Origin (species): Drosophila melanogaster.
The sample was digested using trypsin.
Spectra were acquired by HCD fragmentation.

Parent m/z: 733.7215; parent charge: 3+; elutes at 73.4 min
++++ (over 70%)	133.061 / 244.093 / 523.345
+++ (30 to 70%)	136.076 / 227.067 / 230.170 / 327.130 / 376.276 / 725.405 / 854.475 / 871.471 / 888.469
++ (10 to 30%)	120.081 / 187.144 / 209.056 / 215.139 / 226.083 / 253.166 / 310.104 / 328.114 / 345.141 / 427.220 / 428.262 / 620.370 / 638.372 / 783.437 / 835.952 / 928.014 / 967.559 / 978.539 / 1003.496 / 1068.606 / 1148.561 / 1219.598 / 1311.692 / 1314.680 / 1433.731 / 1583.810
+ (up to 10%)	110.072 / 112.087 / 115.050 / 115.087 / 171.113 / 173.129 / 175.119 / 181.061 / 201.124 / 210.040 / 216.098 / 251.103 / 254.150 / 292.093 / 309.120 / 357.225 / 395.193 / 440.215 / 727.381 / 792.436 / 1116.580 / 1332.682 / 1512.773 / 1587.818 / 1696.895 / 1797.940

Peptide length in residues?
17 residues.

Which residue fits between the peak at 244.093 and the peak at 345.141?
The spacing of 101.048 matches threonine (T), whose residue mass is 101.048.

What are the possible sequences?
DQTLASLRPTLDYSDFK[+229.1629] (99%)

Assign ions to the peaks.
imm(R-NH3) 112.09
imm(F) 120.08
imm(Y) 136.08
SL-CO internal 173.13
TL-CO internal 187.14
SL internal 201.12
TL internal 215.14
a2 216.10
b2-H2O 226.08
b2-NH3 227.07
cleaved tag 230.17
b2 244.09
YS internal 251.10
b3-H2O 327.13
b3-NH3 328.11
b3 345.14
SLR internal 357.23
y1 376.28
PTLD internal 427.22
ASLR internal 428.26
b4-H2O 440.22
y2 523.35
y3 638.37
y4 725.41
y10-NH3++ 727.38
y11-H2O++ 783.44
y11++ 792.44
y12++ 835.95
y13++ 871.47
y5 888.47
y14++ 928.01
y15++ 978.54
y6 1003.50
y7 1116.58
b12 1311.69
y9 1314.68

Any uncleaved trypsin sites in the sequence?
There are none.

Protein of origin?
Trifunctional enzyme subunit alpha, mitochondrial (Mtpalpha, Q9V397), residues 435 to 451.

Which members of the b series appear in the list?
b2, b3 and b12.

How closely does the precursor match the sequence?
From the calculated m/z, 733.7213, an error of +0.2 ppm follows.